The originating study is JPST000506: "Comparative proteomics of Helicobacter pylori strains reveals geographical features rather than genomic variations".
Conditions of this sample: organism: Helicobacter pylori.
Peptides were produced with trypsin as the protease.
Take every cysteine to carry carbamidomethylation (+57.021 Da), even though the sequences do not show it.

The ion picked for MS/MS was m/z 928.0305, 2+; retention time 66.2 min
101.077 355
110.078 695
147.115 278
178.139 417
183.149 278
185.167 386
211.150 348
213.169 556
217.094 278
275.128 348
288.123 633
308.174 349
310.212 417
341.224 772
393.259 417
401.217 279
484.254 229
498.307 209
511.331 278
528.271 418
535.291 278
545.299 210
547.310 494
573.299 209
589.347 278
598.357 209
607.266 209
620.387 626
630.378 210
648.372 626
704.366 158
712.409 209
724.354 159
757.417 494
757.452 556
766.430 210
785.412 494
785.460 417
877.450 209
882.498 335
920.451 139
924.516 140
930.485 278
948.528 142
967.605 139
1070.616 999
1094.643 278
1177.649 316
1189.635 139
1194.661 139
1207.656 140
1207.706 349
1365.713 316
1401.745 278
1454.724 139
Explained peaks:
m/z 147.115: y1 +K
m/z 547.310: y5
m/z 1070.616: y10
m/z 1207.706: y11 +H
m/z 1401.745: y13 +GH
m/z 341.224: b3 +IVQ
m/z 511.331: b5 +LG
m/z 648.372: b6 +H
m/z 785.460: b7 +H
m/z 882.498: b8 +P
m/z 498.307: b9 2+ +L
m/z 1094.643: b10 +V
m/z 598.357: b11 2+ +T
m/z 630.378: b6-H2O
m/z 1177.649: b11-H2O
m/z 589.347: b11-H2O 2+
m/z 185.167: a2
m/z 620.387: a6
m/z 757.452: a7
m/z 288.123: SEA internal
m/z 308.174: LGH internal
m/z 310.212: PLV internal
Assignment: IVQLGHHPLVTLSEAIK
Posterior probability: 0.50
Runners-up: IVQLGHHPLVTLSEALK - 0.50
Leucine and isoleucine cannot be told apart here.
Precursor neutral mass: 1854.046 Da